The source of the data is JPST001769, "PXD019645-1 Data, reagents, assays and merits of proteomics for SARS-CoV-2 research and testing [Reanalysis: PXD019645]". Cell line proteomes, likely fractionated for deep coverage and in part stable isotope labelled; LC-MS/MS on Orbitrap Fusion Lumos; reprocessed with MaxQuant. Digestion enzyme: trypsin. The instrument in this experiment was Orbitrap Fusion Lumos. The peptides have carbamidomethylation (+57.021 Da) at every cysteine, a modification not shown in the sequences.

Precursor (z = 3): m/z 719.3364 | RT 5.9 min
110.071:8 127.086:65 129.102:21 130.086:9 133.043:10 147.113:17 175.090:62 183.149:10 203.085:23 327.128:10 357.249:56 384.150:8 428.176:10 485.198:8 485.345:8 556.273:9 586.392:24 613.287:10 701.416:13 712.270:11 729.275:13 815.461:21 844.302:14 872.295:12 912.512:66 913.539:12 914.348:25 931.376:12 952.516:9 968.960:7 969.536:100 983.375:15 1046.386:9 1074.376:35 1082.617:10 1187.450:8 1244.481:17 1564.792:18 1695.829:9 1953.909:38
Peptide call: AMEEMHGQCLGPNDTKPIK
How sure: almost certain, 99%
Modified residues: only the fixed ones | Bond coverage: 14 of 18 | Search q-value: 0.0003 | Measured neutral mass: 2154.987 Da
Fragment assignments:
- 147.113: y(1)
- 357.249: y(3)
- 485.345: y(4)
- 586.392: y(5)
- 701.416: y(6)
- 815.461: y(7)
- 912.512: y(8)
- 969.536: y(9)
- 1082.617: y(10)
- 1564.792: y(14)
- 1695.829: y(15)
- 1953.909: y(17)
- 203.085: b(2)
- 729.275: b(6)
- 914.348: b(8)
- 1074.376: b(9)
- 1187.450: b(10)
- 1244.481: b(11)
- 129.102: y(1)-18
- 130.086: y(1)-17
- 952.516: y(9)-17
- 175.090: a(2)
- 1046.386: a(9)
- 327.128: int PND
- 384.150: int GPND
- 428.176: int PNDT
- 556.273: int PNDTK
- 110.071: Imm-H
- 133.043: Imm-C(cam)